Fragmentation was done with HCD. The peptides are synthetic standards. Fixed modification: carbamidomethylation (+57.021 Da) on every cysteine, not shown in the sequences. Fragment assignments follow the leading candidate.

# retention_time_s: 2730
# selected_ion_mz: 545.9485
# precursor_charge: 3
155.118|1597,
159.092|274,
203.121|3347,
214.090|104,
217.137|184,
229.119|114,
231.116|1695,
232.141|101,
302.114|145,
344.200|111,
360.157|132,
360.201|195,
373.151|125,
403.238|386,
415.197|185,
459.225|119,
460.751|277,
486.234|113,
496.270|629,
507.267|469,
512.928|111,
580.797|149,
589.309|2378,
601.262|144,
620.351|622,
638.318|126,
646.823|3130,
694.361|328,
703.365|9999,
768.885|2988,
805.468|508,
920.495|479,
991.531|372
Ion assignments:
m/z 232.14: y2
m/z 360.20: y3
m/z 507.27: y4
m/z 620.35: y5
m/z 805.47: y7
m/z 403.24: y7++
m/z 920.50: y8
m/z 460.75: y8++
m/z 991.53: y9
m/z 496.27: y9++
m/z 589.31: y10++
m/z 646.82: y11++
m/z 703.37: y12++
m/z 768.89: y13++
m/z 512.93: y13+++
m/z 231.12: b2
m/z 344.20: b3
m/z 459.23: b4
m/z 580.80: y10-NH3++
m/z 694.36: y12-H2O++
m/z 203.12: a2
m/z 229.12: LD internal
m/z 302.11: DW internal
m/z 360.16: MLD internal
m/z 373.15: DWA internal
m/z 415.20: LDW internal
m/z 486.23: LDWA internal
m/z 159.09: immonium W
Possible identities:
* VMLDWADGKLFQGR, probability 99%
PTMs: none; Theoretical neutral mass: 1634.8239 Da; Explained intensity: 93%; Neutral mass: 1634.824 Da; Residues whose order the peaks leave open: G8-K9, G13-R14